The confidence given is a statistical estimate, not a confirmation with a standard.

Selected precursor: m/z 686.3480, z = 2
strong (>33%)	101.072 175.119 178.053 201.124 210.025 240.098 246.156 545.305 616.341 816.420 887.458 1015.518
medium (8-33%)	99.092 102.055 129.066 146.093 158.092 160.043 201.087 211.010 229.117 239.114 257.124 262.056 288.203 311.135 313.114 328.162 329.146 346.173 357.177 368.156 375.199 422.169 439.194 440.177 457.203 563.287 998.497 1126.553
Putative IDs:
1. VEQQAEAAGIEAR | confident, 99%
Modified residues: none | Intensity explained: 63% | Bond coverage: 9 of 12 | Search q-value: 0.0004 | Protein match: Spfh domain/band 7 family protein, putative (MSMEG_1517, A0QSL1) | Neutral mass: 1370.681 Da | Residues the ladder does not order: V1-E2, E6-A7, G9-I10
Identified fragments:
y1	175.12
y2	246.16
y3	375.20
y5	545.31
y6	616.34
y8	816.42
y9	887.46
y10	1015.52
b2	229.12
b3	357.18
y1-NH3	158.09
y10-NH3	998.50
y11-H2O++	563.29
a2	201.12
internal AG	129.07
internal AE	201.09
internal QQ	257.12
internal QAE-H2O	311.14
internal QQA	328.16
internal QAE	329.15
internal EQQA	457.20
Imm-Q	101.07
Imm-E	102.06

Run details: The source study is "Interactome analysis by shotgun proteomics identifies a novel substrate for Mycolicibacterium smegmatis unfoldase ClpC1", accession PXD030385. Sample from Mycolicibacterium smegmatis MC2 155. Experimental condition: strain: MC2155; treatment: anti-FLAG co-immunoprecipitation. The proteins underwent trypsin digestion. Measured on Q Exactive.